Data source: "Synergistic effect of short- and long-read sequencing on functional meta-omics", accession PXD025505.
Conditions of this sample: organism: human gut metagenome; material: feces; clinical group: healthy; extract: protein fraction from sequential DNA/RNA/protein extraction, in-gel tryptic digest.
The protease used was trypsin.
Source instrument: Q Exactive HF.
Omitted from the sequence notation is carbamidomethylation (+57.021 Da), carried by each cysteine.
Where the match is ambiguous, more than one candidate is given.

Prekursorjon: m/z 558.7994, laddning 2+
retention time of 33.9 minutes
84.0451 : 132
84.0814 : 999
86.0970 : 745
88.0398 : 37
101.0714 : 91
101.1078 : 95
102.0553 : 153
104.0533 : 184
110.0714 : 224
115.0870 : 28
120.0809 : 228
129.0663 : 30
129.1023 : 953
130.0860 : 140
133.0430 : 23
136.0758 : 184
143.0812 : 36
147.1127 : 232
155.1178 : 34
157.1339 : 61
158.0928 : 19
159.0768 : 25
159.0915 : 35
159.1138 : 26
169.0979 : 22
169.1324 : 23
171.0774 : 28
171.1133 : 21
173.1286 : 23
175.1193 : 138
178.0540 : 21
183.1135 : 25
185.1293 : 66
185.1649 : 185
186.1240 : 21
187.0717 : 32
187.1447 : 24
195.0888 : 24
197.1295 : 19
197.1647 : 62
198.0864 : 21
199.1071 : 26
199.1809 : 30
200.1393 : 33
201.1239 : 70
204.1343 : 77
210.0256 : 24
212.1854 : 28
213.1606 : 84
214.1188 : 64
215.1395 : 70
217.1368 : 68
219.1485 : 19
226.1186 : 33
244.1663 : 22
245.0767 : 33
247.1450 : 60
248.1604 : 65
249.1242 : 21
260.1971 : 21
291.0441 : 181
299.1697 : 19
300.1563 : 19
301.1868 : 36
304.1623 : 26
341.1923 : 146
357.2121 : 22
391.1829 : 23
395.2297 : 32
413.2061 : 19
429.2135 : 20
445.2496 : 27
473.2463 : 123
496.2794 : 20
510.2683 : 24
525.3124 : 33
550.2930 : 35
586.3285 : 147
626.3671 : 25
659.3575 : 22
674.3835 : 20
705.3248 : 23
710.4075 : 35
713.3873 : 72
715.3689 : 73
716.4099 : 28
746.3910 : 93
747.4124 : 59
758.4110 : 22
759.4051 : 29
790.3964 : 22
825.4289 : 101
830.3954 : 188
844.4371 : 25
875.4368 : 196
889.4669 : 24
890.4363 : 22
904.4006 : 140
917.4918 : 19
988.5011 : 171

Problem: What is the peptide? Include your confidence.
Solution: KYDTLTFTK [99%]

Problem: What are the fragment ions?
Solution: 147.11 -> y1, 248.16 -> y2, 395.23 -> y3, 496.28 -> y4, 710.41 -> y6, 825.43 -> y7, 988.50 -> y8, 129.10 -> y1-H2O, 130.09 -> y1-NH3, 101.11 -> a1, 550.29 -> parent-NH3^2+, 84.08 -> Imm-K-NH3, 86.10 -> Imm-L/I, 88.04 -> Imm-D, 120.08 -> Imm-F, 136.08 -> Imm-Y

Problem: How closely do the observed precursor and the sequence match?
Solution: The m/z should be 558.8004 in theory, so the error is -1.8 ppm.

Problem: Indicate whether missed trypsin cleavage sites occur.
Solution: The missed-cleavage count is 1, with no cut after K1.

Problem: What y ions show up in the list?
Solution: y1, y2, y3, y4, y6, y7 and y8.